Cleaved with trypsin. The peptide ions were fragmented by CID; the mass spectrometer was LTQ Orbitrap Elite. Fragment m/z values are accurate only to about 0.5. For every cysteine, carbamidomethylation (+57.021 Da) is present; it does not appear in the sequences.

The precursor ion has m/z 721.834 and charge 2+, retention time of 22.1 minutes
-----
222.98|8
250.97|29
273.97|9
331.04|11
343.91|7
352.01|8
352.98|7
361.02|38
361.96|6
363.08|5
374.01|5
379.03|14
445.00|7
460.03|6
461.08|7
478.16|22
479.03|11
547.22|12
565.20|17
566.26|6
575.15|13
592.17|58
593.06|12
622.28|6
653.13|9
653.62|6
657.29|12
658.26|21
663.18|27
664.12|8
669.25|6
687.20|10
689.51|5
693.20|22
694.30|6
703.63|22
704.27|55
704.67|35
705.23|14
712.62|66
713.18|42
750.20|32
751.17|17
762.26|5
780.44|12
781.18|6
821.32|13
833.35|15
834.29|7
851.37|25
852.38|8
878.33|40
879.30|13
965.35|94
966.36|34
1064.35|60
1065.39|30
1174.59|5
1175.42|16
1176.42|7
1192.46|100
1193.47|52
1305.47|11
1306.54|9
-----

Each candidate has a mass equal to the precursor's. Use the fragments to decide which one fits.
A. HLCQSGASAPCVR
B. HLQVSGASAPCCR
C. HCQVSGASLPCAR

B
Tally of matched b and y ions: 6 for A, 18 for B and 6 for C.

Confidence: 99%
Peak annotations: a2 = 222.98, b2 = 250.97, b3-H2O = 361.02, b3 = 379.03, b4-H2O = 460.03, b4-NH3 = 461.08, b4 = 478.16, b5-H2O = 547.22, b5 = 565.20, b5+i = 566.26, y4-NH3 = 575.15, y4 = 592.17, y4+i = 593.06, b6 = 622.28, y12²⁺ = 653.13, y5 = 663.18, y5+i = 664.12, b7 = 693.20, b7+i = 694.30, precursor-H2O²⁺ = 712.62, y6 = 750.20, y6+i = 751.17, b8-H2O = 762.26, b8 = 780.44, y7 = 821.32, b9-H2O = 833.35, b9 = 851.37, b9+i = 852.38, y8 = 878.33, y8+i = 879.30, y9 = 965.35, y9+i = 966.36, y10 = 1064.35, y10+i = 1065.39, y11-NH3 = 1175.42, y11-NH3+i = 1176.42, y11 = 1192.46, y11+i = 1193.47, y12 = 1305.47, y12+i = 1306.54